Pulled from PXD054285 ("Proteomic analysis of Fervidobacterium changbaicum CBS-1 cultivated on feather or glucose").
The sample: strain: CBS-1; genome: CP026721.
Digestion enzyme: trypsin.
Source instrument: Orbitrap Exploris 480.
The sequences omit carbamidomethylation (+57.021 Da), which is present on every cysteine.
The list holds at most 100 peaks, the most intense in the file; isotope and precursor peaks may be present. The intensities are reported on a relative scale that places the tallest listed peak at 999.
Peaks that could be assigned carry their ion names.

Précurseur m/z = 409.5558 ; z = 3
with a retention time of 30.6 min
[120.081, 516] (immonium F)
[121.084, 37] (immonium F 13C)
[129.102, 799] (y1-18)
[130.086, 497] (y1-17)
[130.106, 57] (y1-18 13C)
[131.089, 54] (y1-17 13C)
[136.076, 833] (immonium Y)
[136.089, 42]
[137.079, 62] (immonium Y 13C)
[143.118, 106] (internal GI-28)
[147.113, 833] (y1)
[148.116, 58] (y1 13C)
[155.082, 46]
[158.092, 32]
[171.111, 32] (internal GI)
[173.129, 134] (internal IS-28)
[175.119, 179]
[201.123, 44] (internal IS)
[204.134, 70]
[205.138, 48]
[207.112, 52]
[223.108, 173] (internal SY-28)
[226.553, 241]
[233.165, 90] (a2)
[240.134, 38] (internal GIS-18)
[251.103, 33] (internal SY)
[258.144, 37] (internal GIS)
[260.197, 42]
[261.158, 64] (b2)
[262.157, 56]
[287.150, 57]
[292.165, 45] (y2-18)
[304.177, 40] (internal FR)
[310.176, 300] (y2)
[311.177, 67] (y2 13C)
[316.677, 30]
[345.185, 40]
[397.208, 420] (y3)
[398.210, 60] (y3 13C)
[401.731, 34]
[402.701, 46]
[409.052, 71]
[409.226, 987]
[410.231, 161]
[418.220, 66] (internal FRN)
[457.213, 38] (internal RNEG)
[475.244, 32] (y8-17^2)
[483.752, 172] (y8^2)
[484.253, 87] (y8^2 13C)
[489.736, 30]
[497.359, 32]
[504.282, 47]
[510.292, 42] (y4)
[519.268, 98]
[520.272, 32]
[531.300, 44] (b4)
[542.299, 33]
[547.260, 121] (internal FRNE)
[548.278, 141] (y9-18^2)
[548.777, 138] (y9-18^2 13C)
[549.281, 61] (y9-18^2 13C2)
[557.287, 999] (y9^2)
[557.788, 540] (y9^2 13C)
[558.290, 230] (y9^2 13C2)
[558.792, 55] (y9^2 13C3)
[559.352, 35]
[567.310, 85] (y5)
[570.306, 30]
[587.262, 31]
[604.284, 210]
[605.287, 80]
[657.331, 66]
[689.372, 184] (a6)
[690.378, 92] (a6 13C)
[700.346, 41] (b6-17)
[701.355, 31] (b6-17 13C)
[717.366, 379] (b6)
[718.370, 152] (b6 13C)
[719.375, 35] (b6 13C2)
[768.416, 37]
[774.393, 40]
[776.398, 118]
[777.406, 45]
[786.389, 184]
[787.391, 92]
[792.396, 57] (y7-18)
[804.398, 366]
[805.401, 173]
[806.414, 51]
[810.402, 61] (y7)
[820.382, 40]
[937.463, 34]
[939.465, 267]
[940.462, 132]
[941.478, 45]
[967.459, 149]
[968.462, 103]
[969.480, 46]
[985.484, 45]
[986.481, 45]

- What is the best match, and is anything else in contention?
  IFRNEGISYK
Match confidence: 99%

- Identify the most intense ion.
  m/z 557.287, ion y9^2, the last 9 residues (FRNEGISYK), charge 2+.

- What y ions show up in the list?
  y1, y2, y3, y4, y5, y7, y8 and y9.